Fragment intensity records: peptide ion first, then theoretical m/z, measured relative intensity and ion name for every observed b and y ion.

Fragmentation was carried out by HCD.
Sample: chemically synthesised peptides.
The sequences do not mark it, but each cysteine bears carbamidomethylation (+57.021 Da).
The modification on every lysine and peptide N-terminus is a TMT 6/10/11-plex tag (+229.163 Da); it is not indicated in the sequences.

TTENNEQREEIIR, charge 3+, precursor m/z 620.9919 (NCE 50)
175.12	100 y1
288.20	16 y2
331.22	26 b1
401.29	19 y3
432.27	25 b2
472.27	3 y7 2+
530.33	15 y4
561.31	31 b3
601.80	4 b8 2+
659.37	15 y5
666.32	2 b9 2+
675.35	23 b4
730.84	3 b10 2+
789.39	9 b5
918.44	6 b6
1046.50	2 b7

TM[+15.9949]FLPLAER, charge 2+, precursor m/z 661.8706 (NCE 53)
175.12	100 y1
304.16	10 y2
331.22	38 b1
375.20	8 y3
478.25	15 b2
488.28	3 y4
585.34	18 y5
625.32	12 b3
698.42	3 y6
845.49	5 y7

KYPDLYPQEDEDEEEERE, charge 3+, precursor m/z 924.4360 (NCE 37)
294.22	4 b1 2+
304.16	6 y2
375.75	6 b2 2+
433.20	7 y3
481.79	100 b4 2+
538.33	19 b5 2+
562.25	4 y4
587.43	8 b1
619.86	13 b6 2+
691.29	5 y5
732.42	1 b8 2+
750.49	5 b2
767.29	2 y12 2+
820.33	10 y6
935.36	4 y7
962.57	12 b4
1064.40	6 y8
1075.66	4 b5
1179.43	3 y9
1238.72	3 b6
1308.47	3 y10
1533.58	4 y12

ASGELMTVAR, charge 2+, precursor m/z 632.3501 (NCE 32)
175.12	100 y1
246.16	14 y2
301.21	52 b1
345.22	8 y3
388.24	16 b2
445.26	6 b3
446.27	5 y4
574.30	59 b4
577.31	12 y5
687.39	77 b5
690.40	36 y6
818.43	61 b6
819.44	15 y7
876.46	22 y8
919.48	68 b7
963.49	70 y9
1018.54	30 b8
1089.58	43 b9

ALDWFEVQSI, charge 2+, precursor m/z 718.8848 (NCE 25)
132.10	6 y1
219.13	39 y2
347.19	24 y3
446.26	7 y4
529.32	11 b3
715.40	34 b4
862.47	42 b5
991.51	100 b6
1090.58	64 b7
1218.64	25 b8